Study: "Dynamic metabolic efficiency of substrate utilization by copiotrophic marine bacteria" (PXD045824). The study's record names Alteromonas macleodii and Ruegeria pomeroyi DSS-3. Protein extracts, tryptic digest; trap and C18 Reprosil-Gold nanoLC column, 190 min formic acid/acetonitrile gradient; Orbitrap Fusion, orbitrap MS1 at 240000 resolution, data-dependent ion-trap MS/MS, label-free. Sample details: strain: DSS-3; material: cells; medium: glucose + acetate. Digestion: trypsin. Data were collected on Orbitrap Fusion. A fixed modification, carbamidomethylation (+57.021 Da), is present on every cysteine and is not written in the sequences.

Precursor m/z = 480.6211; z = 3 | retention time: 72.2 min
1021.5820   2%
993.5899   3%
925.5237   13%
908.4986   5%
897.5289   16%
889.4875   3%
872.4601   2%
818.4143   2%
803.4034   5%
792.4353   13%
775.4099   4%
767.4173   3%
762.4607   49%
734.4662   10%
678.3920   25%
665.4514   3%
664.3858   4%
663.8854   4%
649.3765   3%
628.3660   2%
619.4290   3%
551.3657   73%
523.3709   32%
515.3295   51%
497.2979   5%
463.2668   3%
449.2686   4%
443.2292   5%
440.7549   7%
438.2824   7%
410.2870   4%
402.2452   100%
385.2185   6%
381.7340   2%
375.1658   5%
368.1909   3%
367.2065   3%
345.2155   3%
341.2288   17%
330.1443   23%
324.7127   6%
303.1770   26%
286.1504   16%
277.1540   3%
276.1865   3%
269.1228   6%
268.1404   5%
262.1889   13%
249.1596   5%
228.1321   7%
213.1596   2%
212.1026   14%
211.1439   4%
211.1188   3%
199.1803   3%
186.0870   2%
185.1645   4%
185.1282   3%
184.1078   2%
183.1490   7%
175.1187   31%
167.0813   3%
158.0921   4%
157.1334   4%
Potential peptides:
- LARPLPNYLVQR, secure, 99%
Chemical formula: C66H110N20O16 | Theoretical neutral mass: 1438.8409 Da | Explained intensity: 85% | Cleavages seen: 11 of 11 | Neutral mass: 1438.841 Da | Residues the ladder does not order: none
Fragment ions:
1021.5820   2% b9-NH3
993.5899   3% unassigned
925.5237   13% b8
908.4986   5% b8-NH3
897.5289   16% a8
889.4875   3% y7
872.4601   2% y7-NH3
818.4143   2% unassigned
803.4034   5% unassigned
792.4353   13% y6
775.4099   4% y6-NH3
767.4173   3% unassigned
762.4607   49% b7
734.4662   10% a7
678.3920   25% y5
665.4514   3% unassigned
664.3858   4% y11^2+i
663.8854   4% y11^2
649.3765   3% unassigned
628.3660   2% y10^2
619.4290   3% unassigned
551.3657   73% b5
523.3709   32% a5
515.3295   51% y4
497.2979   5% unassigned
463.2668   3% b8^2
449.2686   4% unassigned
443.2292   5% unassigned
440.7549   7% unassigned
438.2824   7% b4
410.2870   4% a4
402.2452   100% y3
385.2185   6% y3-NH3
381.7340   2% b7^2
375.1658   5% internal-PNY
368.1909   3% unassigned
367.2065   3% unassigned
345.2155   3% unassigned
341.2288   17% b3
330.1443   23% unassigned
324.7127   6% b6^2
303.1770   26% y2
286.1504   16% y2-NH3
277.1540   3% internal-YL
276.1865   3% b5^2
269.1228   6% unassigned
268.1404   5% unassigned
262.1889   13% unassigned
249.1596   5% internal-YL-CO
228.1321   7% internal-VQ
213.1596   2% internal-LV
212.1026   14% internal-PN
211.1439   4% internal-PL
211.1188   3% unassigned
199.1803   3% unassigned
186.0870   2% unassigned
185.1645   4% internal-LV-CO
185.1282   3% b2
184.1078   2% internal-PN-CO
183.1490   7% internal-PL-CO
175.1187   31% y1
167.0813   3% unassigned
158.0921   4% y1-NH3
157.1334   4% a2